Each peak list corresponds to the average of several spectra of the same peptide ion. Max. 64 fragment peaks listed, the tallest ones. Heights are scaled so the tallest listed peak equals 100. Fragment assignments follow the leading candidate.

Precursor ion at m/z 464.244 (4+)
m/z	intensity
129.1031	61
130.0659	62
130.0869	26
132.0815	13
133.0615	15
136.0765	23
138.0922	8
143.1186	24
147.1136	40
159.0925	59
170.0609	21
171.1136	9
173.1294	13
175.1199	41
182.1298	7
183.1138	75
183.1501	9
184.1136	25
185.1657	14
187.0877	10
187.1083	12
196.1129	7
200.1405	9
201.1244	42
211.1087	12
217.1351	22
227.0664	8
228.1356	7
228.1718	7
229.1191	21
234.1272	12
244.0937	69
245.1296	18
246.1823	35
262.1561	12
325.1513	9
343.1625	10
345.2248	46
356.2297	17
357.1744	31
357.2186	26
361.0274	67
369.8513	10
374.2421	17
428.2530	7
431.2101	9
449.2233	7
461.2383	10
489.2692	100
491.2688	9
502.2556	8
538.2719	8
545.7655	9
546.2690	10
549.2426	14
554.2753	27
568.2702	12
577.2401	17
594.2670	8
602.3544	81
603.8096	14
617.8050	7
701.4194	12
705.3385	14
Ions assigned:
489.2692: y4
602.3544: y5
129.1031: y1-H2O
159.0925: imm(W)
201.1244: a2
147.1136: y1
246.1823: y2
357.1744: int(IDQ)
130.0869: y1-NH3
357.2186: y3-NH3
229.1191: b2
374.2421: y3
356.2297: y3-H2O
577.2401: b5-H2O
705.3385: b6-H2O
211.1087: b2-H2O
701.4194: y6
568.2702: b9-H2O++
343.1625: b3
325.1513: b3-H2O
431.2101: int(PFW)
228.1718: y2-H2O
617.8050: b10-H2O++
Match: EVNDHKPFWVIDQVK
Conf.: 99%
Next best: none
Theoretical neutral mass: 1852.9472 Da

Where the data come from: This sample is of Escherichia coli origin. MS2 fragmentation method: HCD.